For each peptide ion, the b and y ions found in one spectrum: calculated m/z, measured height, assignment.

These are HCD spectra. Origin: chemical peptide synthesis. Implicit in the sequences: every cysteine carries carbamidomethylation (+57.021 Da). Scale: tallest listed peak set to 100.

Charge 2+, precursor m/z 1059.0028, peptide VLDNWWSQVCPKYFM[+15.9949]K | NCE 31
#1 213.160 15 b2
#2 294.148 16 y2
#3 328.187 12 b3
#4 441.217 13 y3
#5 442.230 30 b4
#6 604.280 28 y4
#7 628.309 53 b5
#8 814.388 11 b6
#9 829.428 100 y6
#10 895.413 11 y13(2+)
#11 989.458 69 y7
#12 1009.469 13 y15(2+)
#13 1088.527 30 y8
#14 1216.585 10 y9
#15 1303.617 50 y10
#16 1489.697 37 y11

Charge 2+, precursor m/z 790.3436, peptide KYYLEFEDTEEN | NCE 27
#1 133.061 100 y1
#2 262.103 37 y2
#3 292.166 9 b2
#4 391.146 9 y3
#5 455.229 16 b3
#6 492.194 7 y4
#7 568.313 33 b4
#8 595.274 12 b9(2+)
#9 607.221 6 y5
#10 659.796 5 b10(2+)
#11 697.356 54 b5
#12 724.317 5 b11(2+)
#13 736.263 6 y6
#14 844.424 34 b6
#15 883.332 11 y7
#16 973.467 30 b7
#17 1012.374 5 y8
#18 1088.494 29 b8
#19 1125.458 2 y9
#20 1189.541 28 b9
#21 1318.584 42 b10
#22 1447.626 20 b11

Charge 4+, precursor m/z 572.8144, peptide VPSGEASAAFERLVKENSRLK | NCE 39
#1 147.113 63 y1
#2 197.128 55 b2
#3 260.197 16 y2
#4 309.190 4 y5(2+)
#5 341.182 5 b4
#6 373.711 6 y6(2+)
#7 437.759 6 y7(2+)
#8 503.330 9 y4
#9 530.642 4 y13(3+)
#10 554.321 13 y14(3+)
#11 583.332 12 y15(3+)
#12 607.011 11 y16(3+)
#13 617.373 30 y5
#14 621.886 14 y10(2+)
#15 650.025 4 y17(3+)
#16 669.032 7 y18(3+)
#17 686.407 17 y11(2+)
#18 698.043 13 y19(3+)
#19 730.394 7 y20(3+)
#20 746.416 23 y6
#21 759.941 38 y12(2+)
#22 795.460 55 y13(2+)
#23 830.978 55 y14(2+)
#24 874.510 100 y7
#25 910.013 62 y16(2+)
#26 973.579 5 y8
#27 974.534 15 y17(2+)
#28 1003.045 18 y18(2+)
#29 1046.561 27 y19(2+)

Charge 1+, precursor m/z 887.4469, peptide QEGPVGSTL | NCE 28
#1 233.150 4 y2
#2 258.108 10 b2
#3 315.130 7 b3
#4 377.203 4 y4
#5 412.183 3 b4
#6 511.251 37 b5
#7 568.273 15 b6
#8 573.324 56 y6
#9 630.346 100 y7
#10 655.305 18 b7
#11 756.352 13 b8
#12 759.388 6 y8

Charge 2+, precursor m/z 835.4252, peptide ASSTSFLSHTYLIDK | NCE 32
#1 147.113 36 y1
#2 159.076 22 b2
#3 246.108 6 b3
#4 262.140 100 y2
#5 347.156 3 b4
#6 375.224 32 y3
#7 434.188 5 b5
#8 488.308 19 y4
#9 488.759 6 y8(2+)
#10 618.835 10 y10(2+)
#11 651.371 26 y5
#12 662.351 19 y11(2+)
#13 712.875 12 y12(2+)
#14 752.419 32 y6
#15 756.391 18 y13(2+)
#16 799.907 11 y14(2+)
#17 889.478 32 y7
#18 918.432 7 b9
#19 976.510 79 y8
#20 1019.479 16 b10
#21 1089.594 52 y9
#22 1182.543 22 b11
#23 1236.662 37 y10
#24 1295.627 31 b12
#25 1323.694 38 y11
#26 1408.711 14 b13
#27 1424.742 9 y12
#28 1511.774 4 y13
#29 1523.738 9 b14

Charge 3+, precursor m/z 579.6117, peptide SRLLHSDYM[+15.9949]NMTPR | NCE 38
#1 175.119 25 y1
#2 244.140 11 b2
#3 272.172 25 y2
#4 304.187 34 b5(2+)
#5 347.703 13 b6(2+)
#6 357.224 12 b3
#7 373.219 15 y3
#8 405.217 100 b7(2+)
#9 470.309 64 b4
#10 486.749 13 b8(2+)
#11 504.260 10 y4
#12 607.367 20 b5
#13 618.303 17 y5
#14 694.399 3 b6
#15 765.338 13 y6
#16 809.426 33 b7
#17 928.402 4 y7
#18 972.490 6 b8
#19 1043.428 5 y8
#20 1130.460 5 y9

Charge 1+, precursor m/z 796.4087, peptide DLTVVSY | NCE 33
#1 182.081 6 y1
#2 229.118 39 b2
#3 269.113 24 y2
#4 330.166 100 b3
#5 368.182 7 y3
#6 429.234 39 b4
#7 467.250 2 y4
#8 528.303 7 b5
#9 615.335 4 b6

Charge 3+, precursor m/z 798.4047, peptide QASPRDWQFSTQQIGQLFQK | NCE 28
#1 147.113 22 y1
#2 200.103 14 b2
#3 275.171 14 y2
#4 422.240 24 y3
#5 535.324 22 y4
#6 558.765 5 b9(2+)
#7 602.281 5 b10(2+)
#8 652.805 5 b11(2+)
#9 655.316 5 b6
#10 712.880 14 y12(2+)
#11 716.834 7 b12(2+)
#12 720.404 100 y6
#13 780.863 19 b13(2+)
#14 833.488 55 y7
#15 837.405 10 b14(2+)
#16 841.395 5 b7
#17 961.547 41 y8
#18 969.454 31 b8
#19 1054.040 10 y17(2+)
#20 1097.556 21 y18(2+)
#21 1116.522 19 b9
#22 1190.653 19 y10
#23 1203.554 5 b10
#24 1277.685 12 y11
#25 1304.602 12 b11

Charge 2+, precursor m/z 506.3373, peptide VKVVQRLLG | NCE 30
#1 189.123 2 y2
#2 228.171 32 b2
#3 327.239 16 b3
#4 355.737 2 b6(2+)
#5 412.279 6 b7(2+)
#6 426.307 2 b4
#7 456.803 46 y8(2+)
#8 458.309 4 y4
#9 468.821 12 b8(2+)
#10 586.367 15 y5
#11 685.436 47 y6
#12 710.467 2 b6
#13 784.504 100 y7
#14 823.551 1 b7
#15 912.599 3 y8